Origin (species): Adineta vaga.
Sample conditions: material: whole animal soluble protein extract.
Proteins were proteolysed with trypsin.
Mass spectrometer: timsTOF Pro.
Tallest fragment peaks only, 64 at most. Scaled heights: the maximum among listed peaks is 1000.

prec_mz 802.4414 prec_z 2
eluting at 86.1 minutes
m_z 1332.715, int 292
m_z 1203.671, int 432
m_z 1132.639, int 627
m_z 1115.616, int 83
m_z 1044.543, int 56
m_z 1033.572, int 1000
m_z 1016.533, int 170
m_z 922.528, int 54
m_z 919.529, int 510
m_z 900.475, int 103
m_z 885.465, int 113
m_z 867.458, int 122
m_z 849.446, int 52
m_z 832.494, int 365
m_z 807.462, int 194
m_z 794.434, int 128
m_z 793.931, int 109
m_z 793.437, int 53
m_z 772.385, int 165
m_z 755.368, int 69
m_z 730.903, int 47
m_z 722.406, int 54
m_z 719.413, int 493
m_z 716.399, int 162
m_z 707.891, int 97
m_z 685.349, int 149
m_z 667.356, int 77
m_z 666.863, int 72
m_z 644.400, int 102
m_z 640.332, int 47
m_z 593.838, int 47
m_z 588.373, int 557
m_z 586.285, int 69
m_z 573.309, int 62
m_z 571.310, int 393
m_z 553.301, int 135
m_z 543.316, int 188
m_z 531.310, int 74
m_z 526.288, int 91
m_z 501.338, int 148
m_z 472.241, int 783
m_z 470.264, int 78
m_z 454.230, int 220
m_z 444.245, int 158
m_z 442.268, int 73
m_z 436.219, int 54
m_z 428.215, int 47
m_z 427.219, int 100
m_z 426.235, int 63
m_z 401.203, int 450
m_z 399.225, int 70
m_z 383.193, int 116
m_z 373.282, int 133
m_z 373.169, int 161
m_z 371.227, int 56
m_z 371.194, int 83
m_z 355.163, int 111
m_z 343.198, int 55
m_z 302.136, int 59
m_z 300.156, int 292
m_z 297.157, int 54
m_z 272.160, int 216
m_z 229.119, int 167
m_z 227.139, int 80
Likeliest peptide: TAVEAVNSLMSQLIK (prob. 0.99)
PTMs: none; Calculated monoisotopic mass: 1602.8651 Da; Precursor mass error: +2.0 ppm; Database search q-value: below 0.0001; Precursor neutral mass: 1602.868 Da
Assignments:
229.119  internal VE
272.160  b3+
300.156  internal AVE
371.194  internal AVEA
373.282  y3+
383.193  b4-H2O+
399.225  internal VEAV
401.203  b4+
442.268  internal SQLI
444.245  a5+
454.230  b5-H2O+
472.241  b5+
501.338  y4+
543.316  a6+
553.301  b6-H2O+
571.310  b6+
588.373  y5+
666.863  y12++
685.349  b7+
707.891  y13-NH3++
716.399  y13++
719.413  y6+
772.385  b8+
793.437  parent-H2O++
793.931  parent-NH3++
794.434  parent-NH3++ isotope
832.494  y7+
867.458  b9-H2O+
885.465  b9+
919.529  y8+
1016.533  y9-NH3+
1033.572  y9+
1115.616  y10-NH3+
1132.639  y10+
1203.671  y11+
1332.715  y12+